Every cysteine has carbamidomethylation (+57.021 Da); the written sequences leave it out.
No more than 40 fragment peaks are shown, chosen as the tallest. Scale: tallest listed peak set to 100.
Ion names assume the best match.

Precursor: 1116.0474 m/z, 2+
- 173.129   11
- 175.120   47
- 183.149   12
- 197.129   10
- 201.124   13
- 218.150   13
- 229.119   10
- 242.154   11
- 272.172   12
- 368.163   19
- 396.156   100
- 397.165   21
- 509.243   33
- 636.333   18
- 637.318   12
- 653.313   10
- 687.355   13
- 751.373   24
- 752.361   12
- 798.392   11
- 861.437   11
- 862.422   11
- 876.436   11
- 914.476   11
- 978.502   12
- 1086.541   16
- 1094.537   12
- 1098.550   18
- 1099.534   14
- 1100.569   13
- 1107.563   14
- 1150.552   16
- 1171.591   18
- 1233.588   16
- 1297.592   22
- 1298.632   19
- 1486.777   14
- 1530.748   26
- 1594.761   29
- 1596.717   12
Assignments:
y2 +AK: 218.150
y6: 636.333
y7 +D: 751.373
y9 +VQ: 978.502
y11 +GD: 1150.552
y12 +F: 1297.592
y15 +PTV: 1594.761
b3 +[+27.9949]-GYF: 396.156
b4 +I: 509.243
y2-NH3: 201.124
y11-CH4SO: 1086.541
a3: 368.163
Candidate: [+27.9949]-GYFIQPTVFGDVQDGM[+15.9949]TIAK
Match confidence: 40%
Observed mass: 2230.080 Da

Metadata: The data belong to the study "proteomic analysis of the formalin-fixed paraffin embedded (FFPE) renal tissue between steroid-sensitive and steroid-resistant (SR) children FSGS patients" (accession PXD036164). This one is from Homo sapiens. Experimental condition: material: kidney biopsy, formalin-fixed paraffin-embedded; clinical group: focal segmental glomerulosclerosis (children). Digestion protease: trypsin. Fragmentation by HCD; spectra measured on Q Exactive HF.